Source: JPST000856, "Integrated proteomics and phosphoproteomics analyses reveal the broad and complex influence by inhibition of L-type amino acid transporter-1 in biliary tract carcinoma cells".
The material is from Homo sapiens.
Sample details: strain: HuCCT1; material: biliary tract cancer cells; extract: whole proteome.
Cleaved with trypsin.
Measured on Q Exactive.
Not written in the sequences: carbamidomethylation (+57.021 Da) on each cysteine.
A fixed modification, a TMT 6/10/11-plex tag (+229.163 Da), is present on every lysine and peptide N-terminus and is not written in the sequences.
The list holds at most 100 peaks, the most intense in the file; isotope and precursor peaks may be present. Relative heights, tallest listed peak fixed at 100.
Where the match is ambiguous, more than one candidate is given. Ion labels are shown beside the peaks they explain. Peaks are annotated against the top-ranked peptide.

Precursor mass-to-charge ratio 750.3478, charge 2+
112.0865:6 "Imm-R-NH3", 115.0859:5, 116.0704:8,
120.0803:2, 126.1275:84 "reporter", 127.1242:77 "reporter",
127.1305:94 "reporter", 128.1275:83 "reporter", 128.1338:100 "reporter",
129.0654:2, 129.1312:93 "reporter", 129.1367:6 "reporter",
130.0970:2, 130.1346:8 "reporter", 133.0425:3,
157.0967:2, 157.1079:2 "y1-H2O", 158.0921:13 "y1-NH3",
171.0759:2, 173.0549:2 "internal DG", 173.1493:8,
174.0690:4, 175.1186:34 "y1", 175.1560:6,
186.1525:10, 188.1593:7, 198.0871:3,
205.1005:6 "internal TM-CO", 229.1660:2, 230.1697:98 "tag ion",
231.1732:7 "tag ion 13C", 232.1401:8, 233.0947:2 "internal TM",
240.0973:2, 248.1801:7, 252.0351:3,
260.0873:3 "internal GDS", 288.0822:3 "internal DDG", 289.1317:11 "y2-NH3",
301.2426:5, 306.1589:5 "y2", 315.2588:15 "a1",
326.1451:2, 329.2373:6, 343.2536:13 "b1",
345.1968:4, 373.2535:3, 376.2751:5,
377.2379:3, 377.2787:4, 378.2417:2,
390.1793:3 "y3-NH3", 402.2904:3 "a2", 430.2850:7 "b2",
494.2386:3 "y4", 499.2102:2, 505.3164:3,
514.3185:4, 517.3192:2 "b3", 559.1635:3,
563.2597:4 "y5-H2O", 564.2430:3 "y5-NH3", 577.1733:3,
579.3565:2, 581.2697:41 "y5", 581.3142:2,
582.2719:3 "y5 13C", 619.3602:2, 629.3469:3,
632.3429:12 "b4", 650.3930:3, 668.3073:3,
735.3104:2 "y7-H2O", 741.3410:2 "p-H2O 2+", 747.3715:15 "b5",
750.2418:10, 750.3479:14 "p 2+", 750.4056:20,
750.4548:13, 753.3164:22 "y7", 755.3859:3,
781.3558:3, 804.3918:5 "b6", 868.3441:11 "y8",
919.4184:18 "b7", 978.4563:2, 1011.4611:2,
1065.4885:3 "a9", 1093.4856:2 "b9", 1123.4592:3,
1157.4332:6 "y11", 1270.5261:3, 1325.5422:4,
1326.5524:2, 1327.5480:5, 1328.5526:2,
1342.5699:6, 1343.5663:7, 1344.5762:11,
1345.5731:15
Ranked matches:
1) LSSDDGDSSTMR, 99%
Calculated mass: 1498.6772 Da; Error: +2.5 ppm; Bonds covered: 11 of 11; Taxon: Homo sapiens; Observed mass: 1498.681 Da; Order not shown by the fragments: none